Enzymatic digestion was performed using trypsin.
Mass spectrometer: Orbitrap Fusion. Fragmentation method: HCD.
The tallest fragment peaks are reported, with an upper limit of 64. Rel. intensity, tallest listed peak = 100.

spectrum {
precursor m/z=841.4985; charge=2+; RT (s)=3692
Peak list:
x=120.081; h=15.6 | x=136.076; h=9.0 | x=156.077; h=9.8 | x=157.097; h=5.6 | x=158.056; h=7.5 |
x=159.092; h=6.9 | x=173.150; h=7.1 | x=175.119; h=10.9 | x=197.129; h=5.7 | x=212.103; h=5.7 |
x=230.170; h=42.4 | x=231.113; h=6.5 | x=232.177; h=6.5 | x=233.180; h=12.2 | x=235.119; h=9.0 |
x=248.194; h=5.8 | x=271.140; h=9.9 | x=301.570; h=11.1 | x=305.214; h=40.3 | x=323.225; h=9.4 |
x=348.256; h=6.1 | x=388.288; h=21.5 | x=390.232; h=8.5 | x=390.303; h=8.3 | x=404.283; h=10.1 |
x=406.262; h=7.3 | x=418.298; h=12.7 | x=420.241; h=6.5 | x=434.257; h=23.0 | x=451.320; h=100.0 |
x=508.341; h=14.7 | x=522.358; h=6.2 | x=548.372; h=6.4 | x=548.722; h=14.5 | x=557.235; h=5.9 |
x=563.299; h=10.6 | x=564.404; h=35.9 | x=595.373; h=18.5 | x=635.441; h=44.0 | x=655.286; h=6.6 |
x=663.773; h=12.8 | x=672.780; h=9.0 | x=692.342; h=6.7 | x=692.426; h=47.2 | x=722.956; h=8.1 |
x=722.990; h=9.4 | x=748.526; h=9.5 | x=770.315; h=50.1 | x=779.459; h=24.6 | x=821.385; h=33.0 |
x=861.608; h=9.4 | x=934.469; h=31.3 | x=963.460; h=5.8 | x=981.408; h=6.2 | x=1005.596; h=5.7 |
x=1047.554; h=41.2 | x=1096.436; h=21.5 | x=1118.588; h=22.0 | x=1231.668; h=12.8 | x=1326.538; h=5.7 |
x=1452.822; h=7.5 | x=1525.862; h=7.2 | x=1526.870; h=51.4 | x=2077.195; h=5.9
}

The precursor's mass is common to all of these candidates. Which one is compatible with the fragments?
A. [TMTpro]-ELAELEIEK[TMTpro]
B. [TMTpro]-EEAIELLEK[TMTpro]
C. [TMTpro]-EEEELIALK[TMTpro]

The answer is [TMTpro]-EEEELIALK[TMTpro], option C.

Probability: 0.99
Matched peaks: y1 = 451.320, y2 = 564.404, y3 = 635.441, y4 = 748.526, y5 = 861.608, b1 = 434.257, b2 = 563.299, b3 = 692.342, b4 = 821.385, b5 = 934.469, b6 = 1047.554, b7 = 1118.588, b8 = 1231.668, a1 = 406.262, tag ion = 305.214